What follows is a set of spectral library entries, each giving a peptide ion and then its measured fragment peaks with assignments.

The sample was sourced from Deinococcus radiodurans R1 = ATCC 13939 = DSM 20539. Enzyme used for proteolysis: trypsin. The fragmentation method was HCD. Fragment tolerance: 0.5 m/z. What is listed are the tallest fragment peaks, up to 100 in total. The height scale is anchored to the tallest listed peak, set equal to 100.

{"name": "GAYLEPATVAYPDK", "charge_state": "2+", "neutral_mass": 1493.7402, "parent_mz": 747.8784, "msms": [[129.20,7],[136.18,81,"imm Y"],[147.15,11,"y1"],[155.19,7],[169.12,15],[175.31,10],[187.12,7],[199.12,6],[200.11,14],[211.18,8],[214.27,5],[226.17,6],[228.21,6],[236.75,7],[243.20,6],[244.30,8,"y2-H2O"],[246.11,5],[247.12,10],[249.24,8],[258.18,7],[262.17,7,"y2"],[266.08,5],[277.33,11],[279.21,7],[288.26,8],[289.19,8],[292.15,53,"b3"],[294.22,7],[300.07,5],[308.14,6],[326.15,7],[341.13,10],[355.21,10],[359.24,40,"y3"],[363.15,8],[376.21,6],[377.21,7,"a4"],[399.25,5],[403.22,7],[405.23,19,"b4"],[406.25,9],[417.33,8],[421.09,5],[422.02,13],[432.08,5],[440.34,16],[441.57,7],[458.31,8],[461.28,5],[471.15,5],[486.32,10],[487.37,6],[489.48,5],[504.16,11],[506.56,8],[522.38,25,"y4"],[524.26,5],[532.20,11],[534.27,6,"b5"],[535.16,5],[545.31,9],[546.36,5],[566.17,9],[585.38,10],[593.41,20,"y5"],[594.34,6,"y5 iso1"],[603.38,14,"a6"],[605.51,8],[634.26,5],[671.59,5],[672.56,5],[673.33,6],[675.71,6],[676.48,12],[693.53,5],[696.77,9],[699.32,5],[700.35,8],[701.48,9],[703.60,12],[712.38,9],[726.40,9],[729.46,5],[730.59,7],[732.54,11],[765.52,6],[862.33,5],[864.63,9,"y8"],[903.48,10],[910.60,8],[961.67,100,"y9"],[962.71,28,"y9 iso1"],[1024.70,6],[1045.73,18],[1051.55,6],[1072.68,20,"y10-H2O"],[1090.78,33,"y10"],[1134.81,6],[1203.87,7],[1266.79,6]]}
Confidence: almost certain